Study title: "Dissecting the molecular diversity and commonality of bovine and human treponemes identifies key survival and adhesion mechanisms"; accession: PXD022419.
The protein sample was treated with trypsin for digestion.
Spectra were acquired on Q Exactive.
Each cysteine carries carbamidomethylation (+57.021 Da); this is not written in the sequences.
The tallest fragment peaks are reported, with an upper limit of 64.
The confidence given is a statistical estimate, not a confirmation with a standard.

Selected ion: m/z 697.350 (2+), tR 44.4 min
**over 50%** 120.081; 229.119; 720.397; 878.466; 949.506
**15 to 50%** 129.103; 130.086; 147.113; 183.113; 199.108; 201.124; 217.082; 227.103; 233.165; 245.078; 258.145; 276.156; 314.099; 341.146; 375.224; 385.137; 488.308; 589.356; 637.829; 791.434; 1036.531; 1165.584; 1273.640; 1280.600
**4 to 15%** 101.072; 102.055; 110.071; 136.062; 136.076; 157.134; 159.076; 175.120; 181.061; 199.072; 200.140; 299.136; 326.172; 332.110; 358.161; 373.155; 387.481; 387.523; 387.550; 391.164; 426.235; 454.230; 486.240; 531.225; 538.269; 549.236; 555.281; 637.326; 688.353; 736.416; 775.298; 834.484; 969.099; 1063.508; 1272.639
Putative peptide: IDESASAMTIVEK, probability 99%
Calculated mass: 1392.6806 Da
Explained intensity: 63%
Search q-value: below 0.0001
Protein match: HAMP domain protein (FUT82_14130, A0A0B7GU61)
Residues: 552-564
Neutral mass: 1392.685 Da
Fragment assignments: 878.466: y_8 | 229.119: b_2 | 720.397: y_6 | 949.506: y_9 | 1036.531: y_10 | 375.224: y_3 | 589.356: y_5 | 201.124: a_2 | 129.103: y_1-H2O | 1280.600: y_12 | 791.434: y_7 | 245.078: int DE | 147.113: y_1 | 1165.584: y_11 | 314.099: int DES-H2O | 130.086: y_1-NH3 | 276.156: y_2 | 258.145: y_2-H2O | 217.082: int ES | 488.308: y_4 | 332.110: int DES | 102.055: imm(E) | 199.072: int ES-H2O | 159.076: int SA | 358.161: b_3 | 391.164: int SAMT